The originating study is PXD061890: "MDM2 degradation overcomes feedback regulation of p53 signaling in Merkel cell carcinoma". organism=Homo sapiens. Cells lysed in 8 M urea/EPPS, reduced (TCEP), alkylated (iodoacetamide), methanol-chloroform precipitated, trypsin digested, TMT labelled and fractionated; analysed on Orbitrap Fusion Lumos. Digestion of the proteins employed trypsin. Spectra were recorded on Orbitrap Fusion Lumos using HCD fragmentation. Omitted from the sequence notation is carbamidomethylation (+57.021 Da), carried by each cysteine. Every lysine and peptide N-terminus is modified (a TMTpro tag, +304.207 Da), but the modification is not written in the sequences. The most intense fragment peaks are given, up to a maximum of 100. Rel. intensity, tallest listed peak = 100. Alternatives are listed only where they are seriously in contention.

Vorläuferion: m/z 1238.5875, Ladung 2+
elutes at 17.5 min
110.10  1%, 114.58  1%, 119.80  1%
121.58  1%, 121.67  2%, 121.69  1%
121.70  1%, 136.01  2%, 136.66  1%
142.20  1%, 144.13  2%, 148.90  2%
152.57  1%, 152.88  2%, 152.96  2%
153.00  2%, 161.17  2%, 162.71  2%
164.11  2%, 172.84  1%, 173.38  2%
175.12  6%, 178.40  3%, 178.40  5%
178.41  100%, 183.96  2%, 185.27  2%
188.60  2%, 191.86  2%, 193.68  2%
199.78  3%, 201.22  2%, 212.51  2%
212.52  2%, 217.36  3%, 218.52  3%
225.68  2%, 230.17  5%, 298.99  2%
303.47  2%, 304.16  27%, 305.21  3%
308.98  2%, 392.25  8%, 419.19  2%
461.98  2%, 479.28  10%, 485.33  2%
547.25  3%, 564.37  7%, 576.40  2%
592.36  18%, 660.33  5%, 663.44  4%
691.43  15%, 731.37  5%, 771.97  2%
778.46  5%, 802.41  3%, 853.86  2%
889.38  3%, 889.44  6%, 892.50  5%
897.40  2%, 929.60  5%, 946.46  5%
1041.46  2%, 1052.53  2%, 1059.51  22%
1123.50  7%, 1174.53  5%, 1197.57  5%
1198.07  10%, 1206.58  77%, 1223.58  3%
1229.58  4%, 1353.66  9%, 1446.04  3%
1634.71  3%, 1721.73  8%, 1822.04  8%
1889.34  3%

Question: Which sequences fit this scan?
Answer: SSIVSNCSVDSM[+15.9949]SAALQDER, 0.99

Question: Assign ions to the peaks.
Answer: prec-CH4SO^2 at 1206.58; y2 at 304.16; y10-CH4SO at 1059.51; b3 at 592.36; b4 at 691.43; b2 at 479.28; b10 at 1353.66; y16-CH4SO at 1721.73; b1 at 392.25; y10 at 1123.50; a3 at 564.37; y1 at 175.12; y8 at 889.44; y6 at 731.37; b5 at 778.46; b6 at 892.50; y11-CH4SO at 1174.53; y5 at 660.33; prec-H2O^2 at 1229.58; a4 at 663.44; y7 at 802.41; cleaved tag at 305.21; y4 at 547.25; y15-CH4SO at 1634.71; y3 at 419.19; b7 at 1052.53

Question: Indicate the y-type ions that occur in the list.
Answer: y1, y2, y3, y4, y5, y6, y7, y8 and y10.